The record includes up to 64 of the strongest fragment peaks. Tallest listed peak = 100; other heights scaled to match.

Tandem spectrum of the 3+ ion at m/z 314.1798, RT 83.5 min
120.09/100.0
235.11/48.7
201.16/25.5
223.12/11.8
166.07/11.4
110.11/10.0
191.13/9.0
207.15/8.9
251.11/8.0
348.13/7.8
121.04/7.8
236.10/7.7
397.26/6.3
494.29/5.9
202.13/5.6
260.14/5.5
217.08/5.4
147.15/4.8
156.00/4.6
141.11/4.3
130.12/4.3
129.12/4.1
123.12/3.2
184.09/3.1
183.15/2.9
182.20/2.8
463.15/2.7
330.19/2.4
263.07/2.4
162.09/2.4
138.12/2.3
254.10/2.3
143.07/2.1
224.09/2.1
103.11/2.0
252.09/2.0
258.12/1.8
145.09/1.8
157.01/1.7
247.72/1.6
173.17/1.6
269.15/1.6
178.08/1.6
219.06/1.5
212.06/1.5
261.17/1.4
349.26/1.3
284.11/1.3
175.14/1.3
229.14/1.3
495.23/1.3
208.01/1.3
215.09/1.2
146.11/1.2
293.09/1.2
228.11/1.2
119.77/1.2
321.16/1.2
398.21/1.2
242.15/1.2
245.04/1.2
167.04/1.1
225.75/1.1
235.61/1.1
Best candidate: AFDLPHIK
Confidence: strong, 95%
Mods: none; Bonds covered: 4 of 7; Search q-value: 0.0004; Residues the ladder does not order: A1-L4
Fragment matches:
120.09/100.0 = Imm-F
235.11/48.7 = none
201.16/25.5 = b2-H2O
223.12/11.8 = none
166.07/11.4 = none
110.11/10.0 = Imm-H
191.13/9.0 = a2
207.15/8.9 = none
251.11/8.0 = none
348.13/7.8 = none
121.04/7.8 = none
236.10/7.7 = none
397.26/6.3 = y3
494.29/5.9 = y4
202.13/5.6 = none
260.14/5.5 = y2
217.08/5.4 = none
147.15/4.8 = y1
156.00/4.6 = none
141.11/4.3 = none
130.12/4.3 = none
129.12/4.1 = none
123.12/3.2 = none
184.09/3.1 = none
183.15/2.9 = none
182.20/2.8 = none
463.15/2.7 = none
330.19/2.4 = none
263.07/2.4 = none
162.09/2.4 = none
138.12/2.3 = none
254.10/2.3 = none
143.07/2.1 = none
224.09/2.1 = none
103.11/2.0 = none
252.09/2.0 = none
258.12/1.8 = none
145.09/1.8 = none
157.01/1.7 = none
247.72/1.6 = none
173.17/1.6 = none
269.15/1.6 = none
178.08/1.6 = none
219.06/1.5 = none
212.06/1.5 = none
261.17/1.4 = none
349.26/1.3 = none
284.11/1.3 = none
175.14/1.3 = none
229.14/1.3 = none
495.23/1.3 = y4 13C
208.01/1.3 = none
215.09/1.2 = none
146.11/1.2 = none
293.09/1.2 = none
228.11/1.2 = none
119.77/1.2 = none
321.16/1.2 = none
398.21/1.2 = y3 13C
242.15/1.2 = none
245.04/1.2 = none
167.04/1.1 = none
225.75/1.1 = none
235.61/1.1 = none

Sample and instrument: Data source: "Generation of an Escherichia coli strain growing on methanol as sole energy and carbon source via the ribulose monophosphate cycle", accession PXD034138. Sample origin: Escherichia coli. Digestion enzyme: trypsin. Note that the instrument was Orbitrap Fusion Lumos. Fragment m/z values are accurate only to about 0.5.